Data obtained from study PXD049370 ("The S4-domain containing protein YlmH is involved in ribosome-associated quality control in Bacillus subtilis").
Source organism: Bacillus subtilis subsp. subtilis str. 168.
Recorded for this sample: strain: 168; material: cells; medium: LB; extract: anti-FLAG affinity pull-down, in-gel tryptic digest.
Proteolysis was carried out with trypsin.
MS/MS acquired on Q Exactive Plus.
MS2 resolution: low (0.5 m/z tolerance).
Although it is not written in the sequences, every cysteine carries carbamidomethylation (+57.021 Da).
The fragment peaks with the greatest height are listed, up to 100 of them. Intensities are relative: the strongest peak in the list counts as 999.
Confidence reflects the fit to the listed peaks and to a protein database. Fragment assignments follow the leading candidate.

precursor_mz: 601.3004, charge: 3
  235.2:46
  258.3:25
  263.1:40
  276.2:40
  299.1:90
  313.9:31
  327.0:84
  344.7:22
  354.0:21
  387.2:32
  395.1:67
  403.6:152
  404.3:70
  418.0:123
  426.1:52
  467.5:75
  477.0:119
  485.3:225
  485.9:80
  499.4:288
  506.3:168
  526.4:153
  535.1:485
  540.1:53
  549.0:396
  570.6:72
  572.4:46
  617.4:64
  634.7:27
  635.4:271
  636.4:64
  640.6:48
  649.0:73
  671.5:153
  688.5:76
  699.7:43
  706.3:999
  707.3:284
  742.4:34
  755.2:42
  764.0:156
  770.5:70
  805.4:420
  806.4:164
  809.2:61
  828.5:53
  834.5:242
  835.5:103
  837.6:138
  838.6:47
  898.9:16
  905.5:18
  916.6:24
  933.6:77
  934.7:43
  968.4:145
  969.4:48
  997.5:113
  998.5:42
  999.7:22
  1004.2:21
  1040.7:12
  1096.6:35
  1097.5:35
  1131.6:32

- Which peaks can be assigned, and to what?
  y6 at 706.3; y7 at 805.4; b9 2+ at 549.0; b8 2+ at 499.4; y6 13C at 707.3; y5 at 635.4; b7 at 834.5; y4 at 506.3; y7 13C at 806.4; b13 2+ at 764.0; b6 or y11-H2O 2+ at 671.5; y7 2+ at 403.6; y8 at 968.4; y14 2+ at 837.6; b7 2+ at 418.0; b8 at 997.5; b7 13C at 835.5; b11 2+ at 649.0; y5 13C at 636.4; y8 13C at 969.4; b5 at 572.4; b8 13C at 998.5; y2 at 276.2; b9 at 1096.6; y9 at 1131.6; y3-H2O at 387.2; y2-H2O at 258.3

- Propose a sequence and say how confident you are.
  KGKEEVYYVAETEEK (high)

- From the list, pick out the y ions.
  y2, y4, y5, y6, y7, y8, y9 and y14.

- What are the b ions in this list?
  b5, b7, b8, b9, b11 and b13.